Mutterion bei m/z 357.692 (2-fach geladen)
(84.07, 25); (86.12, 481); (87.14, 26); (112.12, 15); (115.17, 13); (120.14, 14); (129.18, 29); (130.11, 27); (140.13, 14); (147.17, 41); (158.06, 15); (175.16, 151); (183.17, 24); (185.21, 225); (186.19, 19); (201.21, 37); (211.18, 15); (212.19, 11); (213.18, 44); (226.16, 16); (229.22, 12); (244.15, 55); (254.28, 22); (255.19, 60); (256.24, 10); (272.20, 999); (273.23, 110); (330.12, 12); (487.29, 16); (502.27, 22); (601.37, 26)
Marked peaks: 147.17 (y1 +K); 244.15 (y2 +P); 601.37 (y6); 185.21 (b2 +LA); 129.18 (y1-H2O)
Candidate sequences: {"LAGDNPK": "75%"}
Neutral mass: 713.369 Da

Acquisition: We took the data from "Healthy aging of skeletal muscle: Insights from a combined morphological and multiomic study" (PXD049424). Organism: Homo sapiens. Proteolysis was carried out with trypsin. Note that the data were acquired on Orbitrap Fusion Lumos with HCD fragmentation. MS2 resolution: low (0.5 m/z tolerance).